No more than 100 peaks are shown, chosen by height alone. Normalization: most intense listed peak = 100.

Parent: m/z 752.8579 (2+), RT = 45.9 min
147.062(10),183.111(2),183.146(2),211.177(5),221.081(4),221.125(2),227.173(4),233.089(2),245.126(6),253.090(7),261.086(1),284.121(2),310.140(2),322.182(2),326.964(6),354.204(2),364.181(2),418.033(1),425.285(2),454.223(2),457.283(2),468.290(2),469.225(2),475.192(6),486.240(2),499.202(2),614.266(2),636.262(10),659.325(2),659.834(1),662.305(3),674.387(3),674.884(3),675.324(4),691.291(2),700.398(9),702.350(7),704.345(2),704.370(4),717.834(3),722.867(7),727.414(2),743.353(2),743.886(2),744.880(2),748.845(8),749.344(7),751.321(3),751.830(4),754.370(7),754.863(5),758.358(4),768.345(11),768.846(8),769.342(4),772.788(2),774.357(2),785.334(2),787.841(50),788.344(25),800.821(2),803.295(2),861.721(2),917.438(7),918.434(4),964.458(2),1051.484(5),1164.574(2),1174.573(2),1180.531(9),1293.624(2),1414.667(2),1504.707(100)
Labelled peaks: {"964.458": "y8", "1051.484": "y9 +S", "1180.531": "y10 +E", "1293.624": "y11 +I", "454.223": "b4", "245.126": "y2-NH3", "704.345": "y6-NH3", "1504.707": "precursor"}
Suggested sequence: NPIESENVC[+57.0215]SLSR, 0.90
Mods: carbamidomethylation on C9 | Formula: C60H101N19O24S | Calculated mass: 1503.6988 Da | Bond coverage: 4 of 12 | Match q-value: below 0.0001

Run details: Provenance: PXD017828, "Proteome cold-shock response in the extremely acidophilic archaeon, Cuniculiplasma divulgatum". The sample analysed here came from Cuniculiplasma divulgatum. The study asks how the acidophilic archaeon Cuniculiplasma divulgatum responds to a short cold shock. Triplicate exponential cultures grown at 37 °C were split; one half was placed at 0 °C for 3 h while the other half stayed at 37 °C, and intracellular proteomes were compared by label-free quantification. The sample: strain: S5 (JCM 30642T); material: cells; medium: modified DSMZ medium 88. Enzymatic digestion was performed using trypsin.